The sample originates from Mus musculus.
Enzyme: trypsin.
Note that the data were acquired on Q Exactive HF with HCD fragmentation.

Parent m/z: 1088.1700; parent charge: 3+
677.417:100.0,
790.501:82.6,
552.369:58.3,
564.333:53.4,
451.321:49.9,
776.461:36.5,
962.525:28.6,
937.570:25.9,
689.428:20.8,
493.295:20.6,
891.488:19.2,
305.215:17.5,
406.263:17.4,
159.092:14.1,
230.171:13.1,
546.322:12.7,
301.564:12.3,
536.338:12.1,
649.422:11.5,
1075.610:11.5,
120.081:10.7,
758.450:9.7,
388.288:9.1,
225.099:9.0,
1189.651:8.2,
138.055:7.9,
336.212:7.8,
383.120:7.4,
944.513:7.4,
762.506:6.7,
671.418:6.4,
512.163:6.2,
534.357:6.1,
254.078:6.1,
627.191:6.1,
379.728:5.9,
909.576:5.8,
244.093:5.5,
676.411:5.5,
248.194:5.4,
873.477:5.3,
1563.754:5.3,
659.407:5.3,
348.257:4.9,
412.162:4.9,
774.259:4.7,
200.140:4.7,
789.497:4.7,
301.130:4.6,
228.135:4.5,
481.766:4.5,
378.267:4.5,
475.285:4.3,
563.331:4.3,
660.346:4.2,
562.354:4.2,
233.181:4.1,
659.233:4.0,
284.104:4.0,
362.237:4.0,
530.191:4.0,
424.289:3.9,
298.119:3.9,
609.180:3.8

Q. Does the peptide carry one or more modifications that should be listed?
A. Yes, it carries a TMTpro tag on the N-terminus, phosphorylation on S7, phosphorylation on S8 and a TMTpro tag on K22.

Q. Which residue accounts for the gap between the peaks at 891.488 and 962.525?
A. A difference of 71.037 is observed; it matches alanine (A), residue mass 71.037.

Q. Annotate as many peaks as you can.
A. 451.321 y1+, 552.369 y2+, 689.428 y3+, 776.461 y4+, 891.488 y5+, 962.525 y6+, 481.766 y6++, 1075.610 y7+, 1189.651 y8+, 406.263 b1+, 493.295 b2+, 564.333 b3+, 677.417 b4+, 790.501 b5+, 937.570 b6+, 534.357 y2-H2O+, 671.418 y3-H2O+, 336.212 y3-H2O++, 758.450 y4-H2O+, 379.728 y4-H2O++, 873.477 y5-H2O+, 944.513 y6-H2O+, 475.285 b2-H2O+, 546.322 b3-H2O+, 659.407 b4-H2O+, 378.267 a1+, 536.338 a3+, 649.422 a4+, 762.506 a5+, 909.576 a6+, 200.140 int NI-CO, 225.099 int SH, 228.135 int NI, 244.093 int DQ, 301.130 int WN, 120.081 imm. F, 159.092 imm. W, 305.215 cleaved tag

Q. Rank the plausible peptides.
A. (tmtpro)-TSALLFS(ph)S(ph)DEEDQWNIADSHTK(tmtpro)
Probability correct: 0.99

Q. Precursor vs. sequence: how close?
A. theoretical_mz=1088.1661; error=+3.6 ppm.

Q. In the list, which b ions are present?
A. b1, b2, b3, b4, b5 and b6.

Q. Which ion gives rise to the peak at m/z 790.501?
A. The annotation at m/z 790.501 is b5+, which stands for the first 5 residues (TSALL), charge 1+.

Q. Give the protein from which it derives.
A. WASH complex subunit 2 (Washc2, Q6PGL7), residues 607 to 628.